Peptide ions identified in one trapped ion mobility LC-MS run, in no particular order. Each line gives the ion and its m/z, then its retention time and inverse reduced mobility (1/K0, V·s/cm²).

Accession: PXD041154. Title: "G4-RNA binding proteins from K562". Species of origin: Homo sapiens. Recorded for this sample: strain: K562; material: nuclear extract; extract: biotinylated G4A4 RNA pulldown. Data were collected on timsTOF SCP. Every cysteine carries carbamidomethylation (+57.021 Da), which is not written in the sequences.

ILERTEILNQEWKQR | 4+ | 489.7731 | 21.8 min | 0.794
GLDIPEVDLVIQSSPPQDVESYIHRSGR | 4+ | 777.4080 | 38.5 min | 0.941
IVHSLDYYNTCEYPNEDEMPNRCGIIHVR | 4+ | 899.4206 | 25.0 min | 1.009
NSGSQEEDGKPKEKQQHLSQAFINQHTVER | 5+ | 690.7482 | 13.6 min | 0.930
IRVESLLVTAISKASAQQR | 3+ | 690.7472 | 33.5 min | 1.009
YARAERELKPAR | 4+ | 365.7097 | 7.2 min | 0.691
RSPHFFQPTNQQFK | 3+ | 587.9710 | 17.6 min | 0.849
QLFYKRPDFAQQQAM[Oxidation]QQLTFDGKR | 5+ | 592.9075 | 23.1 min | 0.837
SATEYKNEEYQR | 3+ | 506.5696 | 10.4 min | 0.766
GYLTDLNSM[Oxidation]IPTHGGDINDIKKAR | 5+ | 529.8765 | 23.9 min | 0.807
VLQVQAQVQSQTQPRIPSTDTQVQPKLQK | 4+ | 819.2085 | 21.3 min | 1.029
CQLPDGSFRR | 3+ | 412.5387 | 15.7 min | 0.749
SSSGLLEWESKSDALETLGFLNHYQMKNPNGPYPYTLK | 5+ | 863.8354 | 40.0 min | 1.091
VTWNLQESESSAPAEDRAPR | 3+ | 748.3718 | 21.7 min | 0.957
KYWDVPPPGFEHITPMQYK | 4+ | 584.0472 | 29.1 min | 0.891
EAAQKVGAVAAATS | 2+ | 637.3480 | 13.3 min | 0.904
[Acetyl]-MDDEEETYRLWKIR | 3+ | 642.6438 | 31.6 min | 0.883
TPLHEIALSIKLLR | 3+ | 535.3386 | 32.5 min | 0.842
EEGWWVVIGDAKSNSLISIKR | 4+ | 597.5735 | 36.6 min | 0.844
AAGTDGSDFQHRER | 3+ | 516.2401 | 8.2 min | 0.777
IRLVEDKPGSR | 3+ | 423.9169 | 11.1 min | 0.733
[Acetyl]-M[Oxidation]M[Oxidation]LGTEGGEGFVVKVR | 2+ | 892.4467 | 27.2 min | 1.125
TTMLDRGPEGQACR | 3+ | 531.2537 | 13.9 min | 0.781
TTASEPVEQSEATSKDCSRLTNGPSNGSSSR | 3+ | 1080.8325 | 13.8 min | 1.096
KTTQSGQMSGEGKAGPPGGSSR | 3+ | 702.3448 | 7.1 min | 0.927
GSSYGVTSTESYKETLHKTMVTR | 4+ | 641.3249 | 19.2 min | 0.911
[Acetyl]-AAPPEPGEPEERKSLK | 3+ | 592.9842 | 14.1 min | 0.816